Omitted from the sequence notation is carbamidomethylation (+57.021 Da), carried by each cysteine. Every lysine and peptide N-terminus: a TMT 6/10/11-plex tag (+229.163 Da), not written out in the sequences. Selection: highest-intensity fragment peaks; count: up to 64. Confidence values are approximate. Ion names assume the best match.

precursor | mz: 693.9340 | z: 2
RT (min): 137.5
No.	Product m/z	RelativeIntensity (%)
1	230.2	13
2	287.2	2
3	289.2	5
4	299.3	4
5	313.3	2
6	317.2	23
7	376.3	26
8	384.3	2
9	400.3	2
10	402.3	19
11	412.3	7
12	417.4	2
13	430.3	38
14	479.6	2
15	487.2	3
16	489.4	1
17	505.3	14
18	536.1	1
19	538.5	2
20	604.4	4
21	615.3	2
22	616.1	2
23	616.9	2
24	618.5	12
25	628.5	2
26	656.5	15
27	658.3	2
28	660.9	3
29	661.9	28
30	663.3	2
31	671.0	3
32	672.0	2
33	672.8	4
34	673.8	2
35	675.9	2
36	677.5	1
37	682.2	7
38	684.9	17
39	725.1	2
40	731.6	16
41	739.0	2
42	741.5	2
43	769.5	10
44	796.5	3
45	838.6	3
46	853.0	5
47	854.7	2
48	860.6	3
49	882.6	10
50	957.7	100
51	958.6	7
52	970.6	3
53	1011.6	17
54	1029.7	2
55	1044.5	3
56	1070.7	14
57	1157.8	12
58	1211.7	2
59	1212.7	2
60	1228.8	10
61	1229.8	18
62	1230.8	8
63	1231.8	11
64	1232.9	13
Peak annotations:
- 376.3: y1
- 505.3: y2
- 618.5: y3
- 731.6: y4
- 860.6: y5
- 957.7: y6
- 1070.7: y7
- 317.2: b1
- 430.3: b2
- 656.5: b4
- 769.5: b5
- 882.6: b6
- 1011.6: b7
- 412.3: b2-H2O
- 289.2: a1
- 402.3: a2
- 741.5: a5
- 684.9: prec-H2O^2
- 958.6: y6 iso1
Candidates:
- SLPELLEK (0.99)
Molecular formula: C58[13C]8H113N11[15N]2O18
Calculated mass: 1385.8536 Da
Bond coverage: 7 of 7
Termini: one end was not made by the enzyme
Residues the ladder does not order: none

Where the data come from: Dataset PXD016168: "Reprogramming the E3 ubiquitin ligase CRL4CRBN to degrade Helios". The sample analysed here came from Homo sapiens. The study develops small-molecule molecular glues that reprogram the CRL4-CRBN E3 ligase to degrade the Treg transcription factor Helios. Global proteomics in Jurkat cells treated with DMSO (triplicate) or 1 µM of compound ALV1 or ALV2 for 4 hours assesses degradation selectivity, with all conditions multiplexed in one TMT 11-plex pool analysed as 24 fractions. Sample conditions: run type: fraction series; strain: Jurkat; material: cells; health: T-cell acute lymphoblastic leukemia cell line; time: 4 hours; tmt channels: vehicle (DMSO) x3, ALV1 1 µM, ALV2 1 µM; fraction: 17. Peptides were generated by digestion with trypsin. Fragmentation was carried out by CID, with Orbitrap Fusion Lumos as the instrument. Expect fragment mass errors of up to 0.5 m/z.